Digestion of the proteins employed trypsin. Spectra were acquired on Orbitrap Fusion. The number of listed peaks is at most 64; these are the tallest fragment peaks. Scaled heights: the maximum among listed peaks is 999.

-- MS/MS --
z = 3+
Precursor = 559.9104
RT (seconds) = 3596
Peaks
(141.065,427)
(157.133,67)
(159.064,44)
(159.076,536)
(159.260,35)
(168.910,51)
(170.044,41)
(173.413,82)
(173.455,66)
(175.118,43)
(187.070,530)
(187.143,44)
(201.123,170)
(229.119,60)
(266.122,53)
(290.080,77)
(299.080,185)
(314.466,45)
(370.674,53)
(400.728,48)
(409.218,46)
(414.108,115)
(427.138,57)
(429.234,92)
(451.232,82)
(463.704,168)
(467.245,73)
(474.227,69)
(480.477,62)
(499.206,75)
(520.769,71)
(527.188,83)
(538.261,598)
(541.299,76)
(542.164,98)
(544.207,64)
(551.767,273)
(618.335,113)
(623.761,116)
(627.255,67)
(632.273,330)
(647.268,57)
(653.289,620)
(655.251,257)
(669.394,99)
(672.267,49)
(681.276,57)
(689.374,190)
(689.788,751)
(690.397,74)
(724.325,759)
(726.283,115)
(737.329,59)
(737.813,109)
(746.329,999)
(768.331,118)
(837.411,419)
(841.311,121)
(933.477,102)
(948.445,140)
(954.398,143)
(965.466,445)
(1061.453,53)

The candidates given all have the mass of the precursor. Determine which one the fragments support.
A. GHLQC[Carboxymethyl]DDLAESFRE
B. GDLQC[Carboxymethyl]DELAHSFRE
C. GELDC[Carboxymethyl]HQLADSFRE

Final answer: C, GELDC[Carboxymethyl]HQLADSFRE.

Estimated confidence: 99%
Ions assigned:
y12++ 746.329
y6 724.325
y11++ 689.788
y5 653.289
y4 538.261
a2 159.076
b2 187.070
y8 965.466
y7 837.411
y10++ 632.273
y9++ 551.767
int C[Carboxymethyl]H 299.080
int LD-CO 201.123
b8 954.398
y8-NH3 948.445
b7 841.311
y10-NH3++ 623.761
int DC[Carboxymethyl]H 414.108
y12-NH3++ 737.813
int DC[Carboxymethyl]HQ 542.164
int LDC[Carboxymethyl]H 527.188
y3 451.232
int LD 229.119
y12-H2O++ 737.329
int C[Carboxymethyl]HQ 427.138
y11-NH3++ 681.276